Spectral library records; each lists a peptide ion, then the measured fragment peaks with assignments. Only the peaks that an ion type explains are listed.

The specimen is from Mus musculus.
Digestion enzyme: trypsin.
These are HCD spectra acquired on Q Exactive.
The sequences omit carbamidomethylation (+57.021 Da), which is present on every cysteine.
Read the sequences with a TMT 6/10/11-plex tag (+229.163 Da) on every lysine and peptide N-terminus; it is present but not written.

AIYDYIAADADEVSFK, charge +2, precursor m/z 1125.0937
{136.076, 9} (immonium Y)
{230.170, 100} (intact tag)
{273.213, 36} (a1)
{301.208, 81} (b1)
{376.276, 46} (y1)
{386.297, 19} (a2)
{414.292, 46} (b2)
{523.345, 13} (y2)
{549.363, 4} (a3)
{577.356, 11} (b3)
{610.377, 23} (y3)
{692.382, 65} (b4)
{709.445, 6} (y4)
{820.477, 3} (y5-H2O)
{827.450, 5} (a5)
{838.488, 12} (y5)
{855.446, 24} (b5)
{940.532, 3} (a6)
{968.531, 9} (b6)
{1024.553, 8} (y7)
{1039.565, 6} (b7)
{1225.630, 3} (b9)
{1281.657, 4} (y10)
Probability correct: 99%

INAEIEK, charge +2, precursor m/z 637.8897
{186.087, 3} (internal-NA)
{230.170, 100} (intact tag)
{315.130, 3} (internal-NAE)
{315.259, 19} (a1)
{343.254, 18} (b1)
{376.276, 24} (y1)
{429.302, 3} (a2)
{457.297, 16} (b2)
{487.308, 3} (y2-H2O)
{500.339, 6} (a3)
{505.319, 15} (y2)
{528.334, 8} (b3)
{618.402, 13} (y3)
{629.381, 8} (precursor-NH3^2)
{640.351, 1} (b4-NH3)
{657.377, 25} (b4)
{729.435, 2} (y4-H2O)
{742.465, 2} (a5)
{747.445, 4} (y4)
{770.461, 7} (b5)
{818.482, 4} (y5)
{899.504, 6} (b6)
{915.500, 3} (y6-NH3)
{932.525, 8} (y6)
Probability correct: 99%

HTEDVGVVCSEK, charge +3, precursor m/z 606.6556
{102.055, 6} (immonium E)
{133.043, 19} (immonium C(cam))
{225.637, 6} (b2-H2O^2)
{230.171, 57} (intact tag)
{260.106, 7} (internal-VC)
{299.163, 14} (b3^2)
{339.234, 7} (a1)
{347.672, 20} (b4-H2O^2)
{356.677, 66} (b4^2)
{367.230, 23} (b1)
{367.689, 7} (y4-H2O^2)
{376.276, 73} (y1)
{397.207, 6} (b5-H2O^2)
{406.212, 15} (b5^2)
{425.717, 13} (b6-H2O^2)
{434.723, 100} (b6^2)
{468.279, 8} (b2)
{487.309, 12} (y2-H2O)
{505.319, 44} (y2)
{574.340, 8} (y3-H2O)
{592.351, 75} (y3)
{597.319, 8} (b3)
{694.337, 7} (b4-H2O)
{712.347, 45} (b4)
{752.381, 31} (y4)
{811.417, 10} (b5)
{851.450, 15} (y5)
{868.438, 65} (b6)
{939.509, 10} (a7)
{967.506, 16} (b7)
Probability correct: 99%

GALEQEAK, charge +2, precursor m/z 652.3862
{230.170, 100} (intact tag)
{330.234, 26} (a2)
{358.229, 66} (b2)
{376.276, 14} (y1)
{443.320, 8} (a3)
{447.313, 24} (y2)
{471.313, 26} (b3)
{576.357, 12} (y3)
{600.356, 23} (b4)
{643.871, 8} (precursor-NH3^2)
{704.414, 10} (y4)
{728.415, 11} (b5)
{815.448, 6} (y5-H2O)
{833.457, 10} (y5)
{857.457, 9} (b6)
{946.544, 10} (y6)
Probability correct: 95%

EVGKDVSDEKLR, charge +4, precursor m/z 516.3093
{158.092, 13} (y1-NH3)
{175.119, 51} (y1)
{230.170, 100} (intact tag)
{288.203, 8} (y2)
{323.235, 9} (y3^2)
{331.217, 9} (a1)
{359.213, 28} (b1)
{378.750, 14} (y4-H2O^2)
{387.755, 97} (y4^2)
{445.269, 16} (y5^2)
{458.279, 8} (b2)
{487.307, 11} (a3)
{494.298, 72} (b5^2)
{538.319, 20} (y7^2)
{543.832, 8} (b6^2)
{592.344, 8} (b10^3)
{592.677, 11} (b10^3+i)
{644.862, 36} (b8^2)
Probability correct: 99%

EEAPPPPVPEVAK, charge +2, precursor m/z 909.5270
{195.113, 7} (internal-PP)
{227.103, 8} (internal-PE)
{230.170, 72} (intact tag)
{294.181, 9} (internal-PPV)
{331.218, 17} (a1)
{359.213, 32} (b1)
{376.276, 27} (y1)
{391.234, 9} (internal-PPPV)
{447.313, 48} (y2)
{460.262, 24} (a2)
{488.256, 100} (b2)
{488.287, 7} (internal-PPPPV)
{531.297, 17} (a3)
{533.329, 26} (y8^2)
{541.282, 6} (b3-H2O)
{546.381, 12} (y3)
{559.293, 49} (b3)
{581.856, 6} (y9^2)
{582.355, 7} (y9^2+i)
{630.381, 8} (y10^2)
{630.883, 8} (y10^2+i)
{656.346, 21} (b4)
{772.476, 56} (y5)
{968.599, 10} (y7)
{1065.653, 27} (y8)
{1162.706, 11} (y9)
{1259.759, 8} (y10)
Probability correct: 99%